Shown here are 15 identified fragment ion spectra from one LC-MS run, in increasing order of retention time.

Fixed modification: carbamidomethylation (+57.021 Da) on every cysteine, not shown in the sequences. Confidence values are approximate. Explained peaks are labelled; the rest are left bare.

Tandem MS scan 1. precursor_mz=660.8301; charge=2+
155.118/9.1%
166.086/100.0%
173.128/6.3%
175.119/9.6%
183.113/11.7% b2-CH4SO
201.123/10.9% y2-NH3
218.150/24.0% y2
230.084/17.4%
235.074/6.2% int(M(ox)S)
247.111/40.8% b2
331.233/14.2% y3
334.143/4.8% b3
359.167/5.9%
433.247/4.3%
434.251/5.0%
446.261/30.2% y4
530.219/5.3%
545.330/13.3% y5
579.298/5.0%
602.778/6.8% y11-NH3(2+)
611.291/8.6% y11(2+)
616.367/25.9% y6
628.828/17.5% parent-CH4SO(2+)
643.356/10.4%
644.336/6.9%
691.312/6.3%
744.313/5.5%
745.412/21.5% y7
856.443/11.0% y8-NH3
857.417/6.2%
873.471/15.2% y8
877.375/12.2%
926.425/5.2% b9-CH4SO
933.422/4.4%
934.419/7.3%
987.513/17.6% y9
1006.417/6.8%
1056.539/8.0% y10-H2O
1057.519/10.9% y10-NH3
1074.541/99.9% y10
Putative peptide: VM(ox)SNQEAVDIAK
Estimated probability: 99%
PTMs: oxidation on M2; Theoretical neutral mass: 1319.6391 Da; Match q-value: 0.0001

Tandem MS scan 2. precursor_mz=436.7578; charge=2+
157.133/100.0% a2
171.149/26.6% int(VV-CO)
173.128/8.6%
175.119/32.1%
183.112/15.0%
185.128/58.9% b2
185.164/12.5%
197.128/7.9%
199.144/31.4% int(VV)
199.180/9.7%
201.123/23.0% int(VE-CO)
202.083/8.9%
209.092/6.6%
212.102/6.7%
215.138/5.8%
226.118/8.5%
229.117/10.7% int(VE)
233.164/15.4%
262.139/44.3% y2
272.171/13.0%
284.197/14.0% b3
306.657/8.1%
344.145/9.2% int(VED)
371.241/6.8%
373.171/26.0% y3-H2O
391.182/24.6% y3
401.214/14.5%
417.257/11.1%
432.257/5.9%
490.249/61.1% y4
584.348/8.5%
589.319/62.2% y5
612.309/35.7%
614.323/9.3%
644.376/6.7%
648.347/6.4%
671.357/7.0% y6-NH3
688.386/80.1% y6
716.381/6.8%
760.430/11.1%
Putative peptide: ALVVVEDK
Estimated probability: 99%
PTMs: none; Theoretical neutral mass: 871.5015 Da; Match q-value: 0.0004

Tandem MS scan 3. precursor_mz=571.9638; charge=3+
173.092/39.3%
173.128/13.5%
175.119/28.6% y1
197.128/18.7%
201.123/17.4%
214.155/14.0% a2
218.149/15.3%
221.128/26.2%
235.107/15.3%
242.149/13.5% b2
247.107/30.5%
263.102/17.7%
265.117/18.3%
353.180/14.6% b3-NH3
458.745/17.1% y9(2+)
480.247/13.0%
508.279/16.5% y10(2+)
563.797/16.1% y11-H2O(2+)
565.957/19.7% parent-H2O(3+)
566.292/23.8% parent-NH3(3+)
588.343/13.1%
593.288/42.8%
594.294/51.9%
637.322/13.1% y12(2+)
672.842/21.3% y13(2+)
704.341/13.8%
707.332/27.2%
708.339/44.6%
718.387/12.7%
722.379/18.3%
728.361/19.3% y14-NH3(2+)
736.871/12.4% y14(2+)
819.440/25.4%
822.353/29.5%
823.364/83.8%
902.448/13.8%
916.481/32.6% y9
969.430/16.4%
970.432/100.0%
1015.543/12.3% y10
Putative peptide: QLQAEEVGGGDKEVVR
Estimated probability: 90%
PTMs: none; Theoretical neutral mass: 1712.8693 Da; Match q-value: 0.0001

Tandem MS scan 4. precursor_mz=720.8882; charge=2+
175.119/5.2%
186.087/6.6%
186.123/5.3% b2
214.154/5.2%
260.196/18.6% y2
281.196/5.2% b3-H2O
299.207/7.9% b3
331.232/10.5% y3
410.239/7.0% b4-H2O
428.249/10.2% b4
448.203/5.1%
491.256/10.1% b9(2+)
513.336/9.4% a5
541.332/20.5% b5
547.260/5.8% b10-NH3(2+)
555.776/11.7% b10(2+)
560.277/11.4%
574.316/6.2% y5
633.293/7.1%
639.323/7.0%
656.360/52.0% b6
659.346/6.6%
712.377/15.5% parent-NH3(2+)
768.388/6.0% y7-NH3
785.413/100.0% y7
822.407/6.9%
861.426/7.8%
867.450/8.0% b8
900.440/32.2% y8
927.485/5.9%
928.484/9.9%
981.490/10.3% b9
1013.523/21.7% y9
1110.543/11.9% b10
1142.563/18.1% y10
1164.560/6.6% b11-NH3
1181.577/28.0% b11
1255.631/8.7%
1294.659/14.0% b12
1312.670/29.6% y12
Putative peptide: KGLEIDPNNEALK
Estimated probability: 99%
PTMs: none; Theoretical neutral mass: 1439.7620 Da; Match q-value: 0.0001

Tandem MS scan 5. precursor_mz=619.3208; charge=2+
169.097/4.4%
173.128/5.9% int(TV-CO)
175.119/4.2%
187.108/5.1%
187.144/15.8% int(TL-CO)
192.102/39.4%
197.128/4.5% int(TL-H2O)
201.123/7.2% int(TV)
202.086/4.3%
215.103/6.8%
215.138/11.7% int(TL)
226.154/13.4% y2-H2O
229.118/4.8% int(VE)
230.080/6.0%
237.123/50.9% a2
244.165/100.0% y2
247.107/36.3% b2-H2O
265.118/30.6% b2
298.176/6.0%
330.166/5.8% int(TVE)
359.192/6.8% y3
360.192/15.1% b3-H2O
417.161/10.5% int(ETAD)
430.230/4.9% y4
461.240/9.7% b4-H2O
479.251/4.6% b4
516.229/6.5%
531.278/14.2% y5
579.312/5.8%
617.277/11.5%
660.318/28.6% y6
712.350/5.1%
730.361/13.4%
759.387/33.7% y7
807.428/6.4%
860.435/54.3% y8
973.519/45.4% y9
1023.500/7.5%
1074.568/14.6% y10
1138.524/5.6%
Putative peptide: YTLTVETADPK
Estimated probability: 99%
PTMs: none; Theoretical neutral mass: 1236.6238 Da; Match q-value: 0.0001

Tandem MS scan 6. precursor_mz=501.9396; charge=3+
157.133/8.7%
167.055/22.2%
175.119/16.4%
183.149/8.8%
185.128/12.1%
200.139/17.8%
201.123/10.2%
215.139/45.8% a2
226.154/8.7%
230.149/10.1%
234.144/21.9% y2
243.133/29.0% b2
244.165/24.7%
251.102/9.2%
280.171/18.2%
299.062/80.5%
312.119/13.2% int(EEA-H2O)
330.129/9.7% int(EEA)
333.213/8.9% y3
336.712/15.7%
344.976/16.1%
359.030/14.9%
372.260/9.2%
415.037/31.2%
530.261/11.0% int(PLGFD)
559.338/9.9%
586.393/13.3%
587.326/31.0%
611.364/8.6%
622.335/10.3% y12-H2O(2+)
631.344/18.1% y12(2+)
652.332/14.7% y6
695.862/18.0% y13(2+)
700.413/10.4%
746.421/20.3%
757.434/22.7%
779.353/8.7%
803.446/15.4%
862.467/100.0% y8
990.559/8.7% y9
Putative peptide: IEEAAKPLGFDVSK
Estimated probability: 99%
PTMs: none; Theoretical neutral mass: 1502.7981 Da; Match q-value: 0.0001
Likely co-fragmented peptide: YGRPLLGCTIKPK (3+, m/z 501.62): 244.165 (y2) | 372.260 (y3) | 586.393 (y5) | 587.326 (b5) | 700.413 (b6) | 746.421 (y6) | 757.434 (b7) | 803.446 (y7)

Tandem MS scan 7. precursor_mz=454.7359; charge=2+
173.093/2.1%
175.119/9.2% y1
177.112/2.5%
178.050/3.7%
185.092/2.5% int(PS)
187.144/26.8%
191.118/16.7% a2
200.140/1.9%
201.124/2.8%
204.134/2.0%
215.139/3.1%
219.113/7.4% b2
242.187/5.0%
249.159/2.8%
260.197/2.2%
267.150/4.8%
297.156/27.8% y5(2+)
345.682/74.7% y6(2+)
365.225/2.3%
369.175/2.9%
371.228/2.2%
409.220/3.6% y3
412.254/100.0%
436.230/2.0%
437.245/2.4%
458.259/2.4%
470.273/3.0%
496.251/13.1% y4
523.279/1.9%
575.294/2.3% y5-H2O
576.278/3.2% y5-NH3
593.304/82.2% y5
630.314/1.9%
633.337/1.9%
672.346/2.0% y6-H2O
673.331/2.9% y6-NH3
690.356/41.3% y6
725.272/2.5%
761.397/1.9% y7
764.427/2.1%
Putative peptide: FAPPSFSR
Estimated probability: 99%
PTMs: none; Theoretical neutral mass: 907.4552 Da; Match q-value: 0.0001

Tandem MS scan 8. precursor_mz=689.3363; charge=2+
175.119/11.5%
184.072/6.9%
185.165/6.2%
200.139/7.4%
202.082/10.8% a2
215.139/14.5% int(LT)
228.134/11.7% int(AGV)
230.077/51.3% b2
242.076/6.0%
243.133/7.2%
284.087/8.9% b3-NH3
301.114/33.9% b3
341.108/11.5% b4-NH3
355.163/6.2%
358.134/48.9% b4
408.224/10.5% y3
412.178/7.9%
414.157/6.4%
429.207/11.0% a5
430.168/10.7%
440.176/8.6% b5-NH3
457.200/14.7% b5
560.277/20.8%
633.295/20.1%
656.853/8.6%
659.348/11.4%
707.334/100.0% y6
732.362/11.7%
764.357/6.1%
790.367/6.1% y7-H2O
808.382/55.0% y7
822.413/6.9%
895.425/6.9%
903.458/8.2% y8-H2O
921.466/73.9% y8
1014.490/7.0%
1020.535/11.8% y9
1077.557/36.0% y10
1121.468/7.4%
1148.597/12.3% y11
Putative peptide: NDAGVLTPSDNFK
Estimated probability: 99%
PTMs: none; Theoretical neutral mass: 1376.6572 Da; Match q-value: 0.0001; Protein match: Uncharacterized protein isoform X1 (LOC107802658, A0A1S4AYC0); Protein positions: 579-591

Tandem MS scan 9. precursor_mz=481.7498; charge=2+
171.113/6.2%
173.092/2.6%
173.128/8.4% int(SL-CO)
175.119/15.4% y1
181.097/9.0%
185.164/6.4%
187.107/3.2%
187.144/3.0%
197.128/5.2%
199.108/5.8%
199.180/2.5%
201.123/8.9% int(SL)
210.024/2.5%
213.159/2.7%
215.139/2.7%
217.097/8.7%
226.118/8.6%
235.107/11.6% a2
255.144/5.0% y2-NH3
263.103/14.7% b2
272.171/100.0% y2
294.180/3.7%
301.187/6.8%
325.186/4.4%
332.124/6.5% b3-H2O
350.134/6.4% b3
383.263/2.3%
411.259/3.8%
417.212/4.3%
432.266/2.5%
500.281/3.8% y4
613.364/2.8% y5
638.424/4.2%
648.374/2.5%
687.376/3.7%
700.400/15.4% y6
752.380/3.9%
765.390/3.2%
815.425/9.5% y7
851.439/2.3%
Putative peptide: FDSLIDPR
Estimated probability: 99%
PTMs: none; Theoretical neutral mass: 961.4869 Da; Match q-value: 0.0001

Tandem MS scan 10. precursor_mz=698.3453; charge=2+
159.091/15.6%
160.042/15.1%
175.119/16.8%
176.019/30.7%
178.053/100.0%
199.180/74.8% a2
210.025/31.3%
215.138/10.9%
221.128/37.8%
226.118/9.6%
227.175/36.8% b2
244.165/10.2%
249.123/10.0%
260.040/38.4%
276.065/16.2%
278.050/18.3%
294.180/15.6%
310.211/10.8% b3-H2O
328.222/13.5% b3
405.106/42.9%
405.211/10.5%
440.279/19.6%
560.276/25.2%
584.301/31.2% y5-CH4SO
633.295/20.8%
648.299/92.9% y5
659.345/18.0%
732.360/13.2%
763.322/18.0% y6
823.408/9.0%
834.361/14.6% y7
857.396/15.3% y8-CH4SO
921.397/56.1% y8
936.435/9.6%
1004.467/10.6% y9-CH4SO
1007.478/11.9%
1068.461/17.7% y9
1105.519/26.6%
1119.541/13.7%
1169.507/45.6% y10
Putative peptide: LITFSADPEM(ox)QK
Estimated probability: 99%
PTMs: oxidation on M10; Theoretical neutral mass: 1394.6752 Da; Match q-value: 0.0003

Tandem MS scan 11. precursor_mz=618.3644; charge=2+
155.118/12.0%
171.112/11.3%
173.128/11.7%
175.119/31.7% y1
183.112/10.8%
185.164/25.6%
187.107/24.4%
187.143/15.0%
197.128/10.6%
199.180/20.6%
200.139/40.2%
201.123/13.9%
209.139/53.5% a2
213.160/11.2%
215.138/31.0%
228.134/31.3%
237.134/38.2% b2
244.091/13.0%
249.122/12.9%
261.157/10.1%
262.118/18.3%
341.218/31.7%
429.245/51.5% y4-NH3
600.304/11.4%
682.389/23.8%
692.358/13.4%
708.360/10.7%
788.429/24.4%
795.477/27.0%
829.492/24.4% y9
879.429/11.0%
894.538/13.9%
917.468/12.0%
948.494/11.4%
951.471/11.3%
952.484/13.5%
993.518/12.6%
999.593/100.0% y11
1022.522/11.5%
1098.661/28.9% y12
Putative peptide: HVGLGAVVGAISR
Estimated probability: 90%
PTMs: none; Theoretical neutral mass: 1234.7146 Da; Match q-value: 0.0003
Likely co-fragmented peptide: NILVIGPVPGQK (2+, m/z 617.88): 228.134 (b2) | 341.218 (b3) | 682.389 (y7) | 795.477 (y8) | 894.538 (y9)

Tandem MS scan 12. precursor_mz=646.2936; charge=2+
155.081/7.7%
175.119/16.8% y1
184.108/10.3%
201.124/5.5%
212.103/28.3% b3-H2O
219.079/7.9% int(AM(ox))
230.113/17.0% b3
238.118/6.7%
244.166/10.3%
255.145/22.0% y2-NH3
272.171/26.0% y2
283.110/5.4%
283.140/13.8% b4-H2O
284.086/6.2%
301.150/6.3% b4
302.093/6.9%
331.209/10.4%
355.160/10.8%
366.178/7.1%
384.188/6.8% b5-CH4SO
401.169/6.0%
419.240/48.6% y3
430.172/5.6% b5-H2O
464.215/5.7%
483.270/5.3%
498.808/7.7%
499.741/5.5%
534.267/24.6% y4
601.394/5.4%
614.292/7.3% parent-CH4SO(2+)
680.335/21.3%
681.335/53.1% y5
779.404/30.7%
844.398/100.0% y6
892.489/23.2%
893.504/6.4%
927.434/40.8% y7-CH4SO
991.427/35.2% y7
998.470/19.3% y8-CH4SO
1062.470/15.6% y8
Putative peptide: AGTAM(ox)YFDFPR
Estimated probability: 99%
PTMs: oxidation on M5; Theoretical neutral mass: 1290.5703 Da; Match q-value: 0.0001

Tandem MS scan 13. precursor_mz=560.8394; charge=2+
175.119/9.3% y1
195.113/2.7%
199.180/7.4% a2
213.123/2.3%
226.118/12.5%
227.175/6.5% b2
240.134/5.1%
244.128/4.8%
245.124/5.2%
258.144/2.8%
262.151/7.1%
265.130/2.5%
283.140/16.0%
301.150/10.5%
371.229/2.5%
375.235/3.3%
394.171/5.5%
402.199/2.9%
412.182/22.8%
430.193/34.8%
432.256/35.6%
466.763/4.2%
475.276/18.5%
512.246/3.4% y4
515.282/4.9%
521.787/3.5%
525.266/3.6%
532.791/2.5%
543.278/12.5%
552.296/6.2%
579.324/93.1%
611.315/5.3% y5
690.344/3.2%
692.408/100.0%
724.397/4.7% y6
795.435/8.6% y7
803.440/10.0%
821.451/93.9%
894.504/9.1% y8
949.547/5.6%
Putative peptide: LLVALVSSYR
Estimated probability: 90%
PTMs: none; Theoretical neutral mass: 1119.6652 Da; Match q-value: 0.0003

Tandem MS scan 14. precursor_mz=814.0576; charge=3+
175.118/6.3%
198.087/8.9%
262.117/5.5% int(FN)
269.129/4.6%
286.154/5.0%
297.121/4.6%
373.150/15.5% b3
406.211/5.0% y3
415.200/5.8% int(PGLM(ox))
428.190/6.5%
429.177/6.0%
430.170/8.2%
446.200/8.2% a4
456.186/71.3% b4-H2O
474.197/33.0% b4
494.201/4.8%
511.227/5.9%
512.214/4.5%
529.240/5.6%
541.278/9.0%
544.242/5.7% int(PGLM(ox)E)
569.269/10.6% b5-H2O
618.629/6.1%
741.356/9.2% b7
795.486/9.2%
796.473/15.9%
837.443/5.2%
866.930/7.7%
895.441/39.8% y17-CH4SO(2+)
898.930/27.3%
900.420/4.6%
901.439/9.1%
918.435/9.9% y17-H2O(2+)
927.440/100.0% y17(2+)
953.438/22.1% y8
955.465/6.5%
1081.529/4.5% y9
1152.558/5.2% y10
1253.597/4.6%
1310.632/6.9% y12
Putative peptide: (pyro)-QFNTIPGLM(ox)EGTAKPDYATCVK
Estimated probability: 90%
PTMs: cyclisation to pyroglutamate on the N-terminus and oxidation on M9; Theoretical neutral mass: 2439.1450 Da; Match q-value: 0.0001

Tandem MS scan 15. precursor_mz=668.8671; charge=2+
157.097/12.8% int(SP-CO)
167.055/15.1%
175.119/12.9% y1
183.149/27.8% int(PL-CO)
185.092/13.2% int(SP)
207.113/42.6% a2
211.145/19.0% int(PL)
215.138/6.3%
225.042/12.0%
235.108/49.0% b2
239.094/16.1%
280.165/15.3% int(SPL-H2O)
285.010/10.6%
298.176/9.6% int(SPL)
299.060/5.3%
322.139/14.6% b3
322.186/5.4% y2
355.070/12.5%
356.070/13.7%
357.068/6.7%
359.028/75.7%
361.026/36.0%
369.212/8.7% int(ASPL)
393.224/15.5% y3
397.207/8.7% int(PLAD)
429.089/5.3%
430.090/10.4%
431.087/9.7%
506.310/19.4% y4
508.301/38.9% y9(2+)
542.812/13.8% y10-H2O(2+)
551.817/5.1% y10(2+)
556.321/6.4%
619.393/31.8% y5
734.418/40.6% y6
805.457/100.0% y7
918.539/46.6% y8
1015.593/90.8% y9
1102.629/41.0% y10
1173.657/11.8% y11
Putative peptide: YASPLADLLAFR
Estimated probability: 99%
PTMs: none; Theoretical neutral mass: 1335.7187 Da; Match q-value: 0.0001

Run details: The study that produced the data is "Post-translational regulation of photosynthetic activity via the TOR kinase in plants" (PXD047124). The biological material was derived from Nicotiana benthamiana. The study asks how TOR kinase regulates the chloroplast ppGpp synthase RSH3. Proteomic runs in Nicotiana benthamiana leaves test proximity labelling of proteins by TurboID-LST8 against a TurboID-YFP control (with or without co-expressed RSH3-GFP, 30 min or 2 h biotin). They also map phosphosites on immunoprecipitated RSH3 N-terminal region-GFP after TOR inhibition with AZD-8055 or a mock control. Experimental condition: material: leaf; treatment: biotin labelling; extract: streptavidin enrichment of biotinylated proteins. The protease used was trypsin. Acquisition: HCD on Q Exactive.